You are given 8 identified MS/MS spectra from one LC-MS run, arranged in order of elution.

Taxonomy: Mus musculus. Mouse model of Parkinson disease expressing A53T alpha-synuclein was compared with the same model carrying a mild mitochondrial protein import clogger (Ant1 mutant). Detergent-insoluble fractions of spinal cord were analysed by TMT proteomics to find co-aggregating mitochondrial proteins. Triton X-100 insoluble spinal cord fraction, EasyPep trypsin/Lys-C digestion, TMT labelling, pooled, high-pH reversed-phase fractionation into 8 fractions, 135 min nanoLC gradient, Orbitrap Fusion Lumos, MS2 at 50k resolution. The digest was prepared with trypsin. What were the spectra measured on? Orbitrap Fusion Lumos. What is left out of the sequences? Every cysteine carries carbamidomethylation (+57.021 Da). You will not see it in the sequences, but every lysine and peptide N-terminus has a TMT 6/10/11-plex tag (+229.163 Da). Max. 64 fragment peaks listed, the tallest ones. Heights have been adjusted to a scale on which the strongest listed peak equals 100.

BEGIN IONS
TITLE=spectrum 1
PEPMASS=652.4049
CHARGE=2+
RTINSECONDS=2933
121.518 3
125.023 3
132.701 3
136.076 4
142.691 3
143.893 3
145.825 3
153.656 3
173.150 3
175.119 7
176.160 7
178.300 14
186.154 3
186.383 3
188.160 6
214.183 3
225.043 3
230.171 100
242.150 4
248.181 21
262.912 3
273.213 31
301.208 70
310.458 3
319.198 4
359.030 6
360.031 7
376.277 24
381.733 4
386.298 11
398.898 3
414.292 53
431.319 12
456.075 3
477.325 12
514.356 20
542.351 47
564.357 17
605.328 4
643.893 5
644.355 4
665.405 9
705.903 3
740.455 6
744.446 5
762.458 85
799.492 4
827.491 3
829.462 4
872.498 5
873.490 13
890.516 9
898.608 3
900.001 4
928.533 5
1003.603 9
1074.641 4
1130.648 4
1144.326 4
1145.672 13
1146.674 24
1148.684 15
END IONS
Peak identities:
mz,ion
376.277,y1
477.325,y2
564.357,y3
665.405,y4
762.458,y5
381.733,y5(2+)
890.516,y6
1003.603,y7
301.208,b1
414.292,b2
542.351,b3
740.455,b5
827.491,b6
928.533,b7
744.446,y5-H2O
872.498,y6-H2O
873.490,y6-NH3
273.213,a1
386.298,a2
514.356,a3
799.492,a6
643.893,precursor-NH3(2+)
242.150,int LQ
230.171,intact tag
Sequence: ALQPTSTK (prob. 99%)

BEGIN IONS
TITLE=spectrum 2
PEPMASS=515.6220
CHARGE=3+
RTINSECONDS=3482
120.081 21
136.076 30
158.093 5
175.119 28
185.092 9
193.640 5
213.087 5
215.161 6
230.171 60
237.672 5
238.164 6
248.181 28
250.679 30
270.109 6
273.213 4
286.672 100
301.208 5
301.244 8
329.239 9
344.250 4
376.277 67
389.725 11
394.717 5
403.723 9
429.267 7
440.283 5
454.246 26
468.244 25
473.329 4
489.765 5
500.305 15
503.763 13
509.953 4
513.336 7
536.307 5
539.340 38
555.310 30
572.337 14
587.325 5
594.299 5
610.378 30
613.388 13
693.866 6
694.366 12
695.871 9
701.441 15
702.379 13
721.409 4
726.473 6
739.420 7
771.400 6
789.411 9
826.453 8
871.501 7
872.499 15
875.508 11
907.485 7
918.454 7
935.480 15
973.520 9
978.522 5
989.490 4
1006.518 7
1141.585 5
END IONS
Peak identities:
mz,ion
376.277,y1
539.340,y2
610.378,y3
739.420,y4
826.453,y5
973.520,y6
193.640,b1(2+)
572.337,b3
286.672,b3(2+)
403.723,b5(2+)
935.480,b6
468.244,b6(2+)
1006.518,b7
503.763,b7(2+)
721.409,y4-H2O
1141.585,y8-H2O
440.283,b2-NH3
555.310,b3-NH3
702.379,b4-NH3
789.411,b5-NH3
394.717,b5-H2O(2+)
918.454,b6-NH3
989.490,b7-NH3
907.485,a6
978.522,a7
120.081,Imm-F
136.076,Imm-Y
230.171,intact tag
Sequence: RADFSEAYK (prob. 99%)

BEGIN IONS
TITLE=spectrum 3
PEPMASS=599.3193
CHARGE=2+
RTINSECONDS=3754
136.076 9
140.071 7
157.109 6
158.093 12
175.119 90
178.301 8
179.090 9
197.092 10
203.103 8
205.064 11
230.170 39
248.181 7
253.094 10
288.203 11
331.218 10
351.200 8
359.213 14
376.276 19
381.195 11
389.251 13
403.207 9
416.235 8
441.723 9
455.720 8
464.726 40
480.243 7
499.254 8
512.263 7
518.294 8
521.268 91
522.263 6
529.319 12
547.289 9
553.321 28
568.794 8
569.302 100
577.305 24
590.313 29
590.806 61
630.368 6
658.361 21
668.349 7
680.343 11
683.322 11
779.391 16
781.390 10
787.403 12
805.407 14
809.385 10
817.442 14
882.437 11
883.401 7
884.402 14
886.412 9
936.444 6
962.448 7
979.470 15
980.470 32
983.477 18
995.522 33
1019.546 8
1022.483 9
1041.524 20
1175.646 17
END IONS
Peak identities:
mz,ion
175.119,y1
288.203,y2
389.251,y3
359.213,b1
416.235,b2
529.319,b3
658.361,b4
809.385,b5
157.109,y1-H2O
158.093,y1-NH3
522.263,y4-H2O
331.218,a1
630.368,a4
781.390,a5
590.313,precursor-H2O(2+)
590.806,precursor-NH3(2+)
230.170,intact tag
Sequence: EGLEETLR with a sodium ion in place of a proton (+21.982 Da) (unlocalised) (prob. 90%)

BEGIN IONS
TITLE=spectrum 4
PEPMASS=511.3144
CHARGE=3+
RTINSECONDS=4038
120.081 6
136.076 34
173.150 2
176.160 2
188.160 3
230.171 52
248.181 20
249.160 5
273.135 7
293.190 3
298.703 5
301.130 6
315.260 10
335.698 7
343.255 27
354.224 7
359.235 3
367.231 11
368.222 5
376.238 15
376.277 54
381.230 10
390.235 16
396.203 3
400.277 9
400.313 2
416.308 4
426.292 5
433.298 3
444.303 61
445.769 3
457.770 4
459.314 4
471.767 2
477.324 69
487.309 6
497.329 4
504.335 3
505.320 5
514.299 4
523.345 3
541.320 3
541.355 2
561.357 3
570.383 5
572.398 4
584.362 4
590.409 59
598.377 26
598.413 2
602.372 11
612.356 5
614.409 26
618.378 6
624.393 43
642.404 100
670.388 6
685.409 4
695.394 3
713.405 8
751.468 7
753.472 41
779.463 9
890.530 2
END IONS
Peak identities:
mz,ion
376.277,y1
477.324,y2
590.409,y3
753.472,y4
890.530,y5
445.769,y5(2+)
343.255,b1
444.303,b2
541.355,b3
642.404,b4
779.463,b5
390.235,b5(2+)
471.767,b6(2+)
459.314,y2-H2O
572.398,y3-H2O
426.292,b2-H2O
523.345,b3-H2O
624.393,b4-H2O
381.230,b5-H2O(2+)
315.260,a1
416.308,a2
614.409,a4
751.468,a5
273.135,int HY-CO
301.130,int HY
136.076,Imm-Y
230.171,intact tag
Sequence: LTPTHYLTK (prob. 99%)

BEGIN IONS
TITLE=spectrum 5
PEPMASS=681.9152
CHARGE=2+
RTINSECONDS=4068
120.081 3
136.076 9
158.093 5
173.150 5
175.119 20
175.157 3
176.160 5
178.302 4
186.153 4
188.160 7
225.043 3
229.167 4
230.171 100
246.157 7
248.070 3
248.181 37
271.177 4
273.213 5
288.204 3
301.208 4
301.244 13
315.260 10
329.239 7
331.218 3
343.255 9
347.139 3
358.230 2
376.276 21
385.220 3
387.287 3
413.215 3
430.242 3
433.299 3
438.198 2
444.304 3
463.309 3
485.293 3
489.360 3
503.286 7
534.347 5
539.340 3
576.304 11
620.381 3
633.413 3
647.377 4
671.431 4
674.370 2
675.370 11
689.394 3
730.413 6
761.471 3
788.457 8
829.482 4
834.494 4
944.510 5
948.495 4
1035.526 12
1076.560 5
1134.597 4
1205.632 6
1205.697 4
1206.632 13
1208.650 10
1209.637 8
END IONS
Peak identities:
mz,ion
376.276,y1
463.309,y2
534.347,y3
633.413,y4
761.471,y5
343.255,b1
503.286,b2
730.413,b4
829.482,b5
315.260,a1
230.171,intact tag
Sequence: ICVQVASK (prob. 90%)

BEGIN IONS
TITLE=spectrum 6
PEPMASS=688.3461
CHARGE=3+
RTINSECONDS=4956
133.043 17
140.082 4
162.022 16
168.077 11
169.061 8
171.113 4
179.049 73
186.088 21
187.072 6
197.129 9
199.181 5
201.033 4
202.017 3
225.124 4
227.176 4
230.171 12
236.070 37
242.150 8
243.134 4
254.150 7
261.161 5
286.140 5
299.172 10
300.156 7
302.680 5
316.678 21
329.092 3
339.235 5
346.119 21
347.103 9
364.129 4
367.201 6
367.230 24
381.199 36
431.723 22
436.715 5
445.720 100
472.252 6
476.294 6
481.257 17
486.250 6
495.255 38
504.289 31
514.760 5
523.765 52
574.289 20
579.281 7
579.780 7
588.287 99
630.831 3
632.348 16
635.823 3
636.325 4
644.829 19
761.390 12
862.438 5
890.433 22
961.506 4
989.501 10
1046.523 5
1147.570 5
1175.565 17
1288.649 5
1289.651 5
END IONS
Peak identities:
mz,ion
179.049,y1
236.070,y2
364.129,y3
367.230,b1
504.289,b2
632.348,b3
316.678,b3(2+)
761.390,b4
381.199,b4(2+)
890.433,b5
445.720,b5(2+)
989.501,b6
495.255,b6(2+)
1046.523,b7
523.765,b7(2+)
1175.565,b8
588.287,b8(2+)
1288.649,b9
644.829,b9(2+)
346.119,y3-H2O
347.103,y3-NH3
436.715,b5-H2O(2+)
486.250,b6-H2O(2+)
514.760,b7-H2O(2+)
579.281,b8-H2O(2+)
635.823,b9-H2O(2+)
339.235,a1
476.294,a2
862.438,a5
961.506,a6
1147.570,a8
169.061,int GE-H2O
171.113,int LG
186.088,int GQ
187.072,int GE
199.181,int LL-CO
225.124,int EL-H2O
227.176,int LL
242.150,int QI
243.134,int EL
286.140,int EVG
299.172,int LGQ
300.156,int GEL
133.043,Imm-C(cam)
230.171,intact tag
579.780,b8-H2O(2+) M+1
636.325,b9-H2O(2+) M+1
1289.651,b9 M+1
Sequence: HHQEEVGELLGQIQGC (prob. 99%)

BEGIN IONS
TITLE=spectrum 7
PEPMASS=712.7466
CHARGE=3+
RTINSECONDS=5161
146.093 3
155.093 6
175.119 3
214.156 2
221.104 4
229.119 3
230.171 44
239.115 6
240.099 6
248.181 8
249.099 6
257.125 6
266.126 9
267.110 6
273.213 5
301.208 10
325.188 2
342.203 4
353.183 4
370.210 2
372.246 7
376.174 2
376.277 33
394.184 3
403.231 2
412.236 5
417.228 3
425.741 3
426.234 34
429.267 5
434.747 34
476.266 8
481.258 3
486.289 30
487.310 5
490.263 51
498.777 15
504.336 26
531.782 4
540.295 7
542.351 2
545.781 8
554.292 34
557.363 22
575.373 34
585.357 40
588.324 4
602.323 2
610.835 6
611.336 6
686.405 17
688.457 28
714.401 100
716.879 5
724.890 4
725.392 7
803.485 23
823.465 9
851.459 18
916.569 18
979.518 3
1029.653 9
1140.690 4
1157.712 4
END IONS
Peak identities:
mz,ion
376.277,y1
504.336,y2
575.373,y3
688.457,y4
803.485,y5
916.569,y6
1029.653,y7
1157.712,y8
301.208,b1
372.246,b2
429.267,b3
486.289,b4
585.357,b5
714.401,b6
851.459,b7
426.234,b7(2+)
979.518,b8
490.263,b8(2+)
554.292,b9(2+)
610.835,b10(2+)
724.890,b12(2+)
487.310,y2-NH3
557.363,y3-H2O
1140.690,y8-NH3
417.228,b7-H2O(2+)
481.258,b8-H2O(2+)
545.781,b9-NH3(2+)
602.323,b10-NH3(2+)
273.213,a1
686.405,a6
823.465,a7
229.119,int VE
239.115,int EH-CO
249.099,int EH-H2O
257.125,int QQ
266.126,int HQ
267.110,int EH
342.203,int LLD
370.210,int QQL
394.184,int HQQ
230.171,intact tag
611.336,b10(2+) M+1
725.392,b12(2+) M+1
Sequence: AAGGVEHQQLLDLAQK (prob. 99%)

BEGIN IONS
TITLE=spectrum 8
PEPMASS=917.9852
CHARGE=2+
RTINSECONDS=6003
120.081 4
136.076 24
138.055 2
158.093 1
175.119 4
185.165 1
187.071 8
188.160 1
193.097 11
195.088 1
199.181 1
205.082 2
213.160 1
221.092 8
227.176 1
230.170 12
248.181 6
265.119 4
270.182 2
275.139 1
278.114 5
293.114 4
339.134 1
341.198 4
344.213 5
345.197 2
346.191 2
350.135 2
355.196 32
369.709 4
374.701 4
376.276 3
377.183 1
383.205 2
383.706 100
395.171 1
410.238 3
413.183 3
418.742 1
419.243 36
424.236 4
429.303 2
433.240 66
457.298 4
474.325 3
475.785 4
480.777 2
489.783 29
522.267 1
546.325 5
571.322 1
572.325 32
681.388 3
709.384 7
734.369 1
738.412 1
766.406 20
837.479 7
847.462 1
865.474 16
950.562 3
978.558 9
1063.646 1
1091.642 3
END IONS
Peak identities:
mz,ion
205.082,y2
344.213,b1
457.298,b2
572.325,b3
709.384,b4
766.406,b5
865.474,b6
978.558,b7
489.783,b7(2+)
1091.642,b8
546.325,b8(2+)
187.071,y2-H2O
350.135,y3-H2O
847.462,b6-H2O
480.777,b7-H2O(2+)
429.303,a2
681.388,a4
738.412,a5
837.479,a6
950.562,a7
1063.646,a8
270.182,int GVL
278.114,int GYG
377.183,int VGYG
136.076,Imm-Y
230.170,intact tag
Sequence: NLDHGVLLVGYGYEG (prob. 99%)